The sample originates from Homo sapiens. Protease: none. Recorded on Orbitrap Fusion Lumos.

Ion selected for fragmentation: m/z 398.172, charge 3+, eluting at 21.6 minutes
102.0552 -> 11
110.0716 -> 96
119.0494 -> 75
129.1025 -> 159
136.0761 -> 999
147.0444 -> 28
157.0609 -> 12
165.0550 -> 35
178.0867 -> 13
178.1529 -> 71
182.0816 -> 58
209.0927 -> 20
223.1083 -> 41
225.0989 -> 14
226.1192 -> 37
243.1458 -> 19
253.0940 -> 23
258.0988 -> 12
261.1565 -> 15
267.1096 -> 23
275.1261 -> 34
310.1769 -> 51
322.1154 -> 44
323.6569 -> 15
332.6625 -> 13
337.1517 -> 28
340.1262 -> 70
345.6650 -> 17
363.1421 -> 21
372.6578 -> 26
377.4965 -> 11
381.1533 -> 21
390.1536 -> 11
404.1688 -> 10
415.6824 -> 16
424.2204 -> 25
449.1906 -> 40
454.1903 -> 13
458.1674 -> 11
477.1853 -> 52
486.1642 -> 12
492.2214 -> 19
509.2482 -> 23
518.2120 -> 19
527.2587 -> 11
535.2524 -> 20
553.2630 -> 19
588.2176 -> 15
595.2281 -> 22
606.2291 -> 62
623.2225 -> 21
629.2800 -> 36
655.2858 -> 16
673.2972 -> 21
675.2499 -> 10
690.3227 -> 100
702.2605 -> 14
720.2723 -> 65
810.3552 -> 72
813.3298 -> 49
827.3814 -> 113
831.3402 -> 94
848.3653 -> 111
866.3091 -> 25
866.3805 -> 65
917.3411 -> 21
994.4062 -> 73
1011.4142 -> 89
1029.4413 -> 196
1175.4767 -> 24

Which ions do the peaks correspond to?
102.0552	imm E
110.0716	imm H
136.0761	imm Y
182.0816	y1+
223.1083	a2+
225.0989	int DH-CO
243.1458	int NK
253.0940	int DH
267.1096	int HE
275.1261	int HH
310.1769	y2+
322.1154	int SDH-H2O
337.1517	y5-NH3++
340.1262	int SDH
345.6650	y5++
363.1421	int HEN-H2O
381.1533	int HEN
390.1536	int DHH
404.1688	int HHE
424.2204	y3+
477.1853	int SDHH
509.2482	int HENK
518.2120	int HHEN
535.2524	y4-H2O+
553.2630	y4+
673.2972	y5-NH3+
690.3227	y5+
810.3552	y6-NH3+
827.3814	y6+
866.3091	b7-NH3+
994.4062	b8-NH3+
1029.4413	y8+

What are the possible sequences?
YSDHHENKY - 99%

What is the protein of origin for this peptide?
Mitogen-activated protein kinase 6 (MAPK6, Q16659), residues 427 to 435.

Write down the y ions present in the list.
y1, y2, y3, y4, y5, y6 and y8.

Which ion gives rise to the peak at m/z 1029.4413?
m/z 1029.4413 is y8+: the last 8 residues (SDHHENKY), charge 1+.

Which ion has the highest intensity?
That's imm Y at m/z 136.0761, in other words the immonium ion of tyrosine.